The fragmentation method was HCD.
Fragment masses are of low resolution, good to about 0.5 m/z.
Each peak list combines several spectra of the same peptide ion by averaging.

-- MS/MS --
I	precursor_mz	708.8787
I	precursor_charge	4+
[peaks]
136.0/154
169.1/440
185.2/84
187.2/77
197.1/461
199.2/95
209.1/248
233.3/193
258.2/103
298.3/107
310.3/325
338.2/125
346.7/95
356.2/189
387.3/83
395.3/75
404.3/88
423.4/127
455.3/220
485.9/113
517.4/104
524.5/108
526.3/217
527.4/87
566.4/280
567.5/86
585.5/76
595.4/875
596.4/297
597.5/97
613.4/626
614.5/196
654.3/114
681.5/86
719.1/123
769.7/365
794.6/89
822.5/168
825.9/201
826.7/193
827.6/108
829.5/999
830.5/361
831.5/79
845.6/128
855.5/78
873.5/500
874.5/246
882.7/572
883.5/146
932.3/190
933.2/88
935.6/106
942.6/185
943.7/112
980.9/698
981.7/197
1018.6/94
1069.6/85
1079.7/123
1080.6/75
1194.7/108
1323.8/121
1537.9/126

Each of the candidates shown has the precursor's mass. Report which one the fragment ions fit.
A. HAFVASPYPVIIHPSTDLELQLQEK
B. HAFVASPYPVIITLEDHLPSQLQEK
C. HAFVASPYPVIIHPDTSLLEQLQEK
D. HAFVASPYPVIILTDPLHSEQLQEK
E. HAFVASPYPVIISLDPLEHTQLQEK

Answer: B
The b and y ion matches total 18 for A, 25 for B, 20 for C, 20 for D and 20 for E.

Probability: 99%
Ion assignments:
829.5	y7
595.4	b6-H2O
980.9	y17²⁺
613.4	b6
882.7	y15²⁺
873.5	b8
769.7	y13²⁺
830.5	y7 13C
596.4	b6-H2O 13C
209.1	b2
874.5	b8 13C
455.3	b4
526.3	b5
825.9	y14²⁺
614.5	b6 13C
932.3	y16²⁺
356.2	b3
942.6	y8
1537.9	y13
338.2	b3-H2O
1079.7	y9
719.1	y12²⁺
1323.8	y11
654.3	y17³⁺
485.9	b9²⁺
943.7	y8 13C
1194.7	y10
517.4	y4
258.2	y2-H2O
404.3	y3
527.4	b5 13C
1069.6	b10
387.3	y3-NH3
855.5	b8-H2O
585.5	a6
1080.6	y9 13C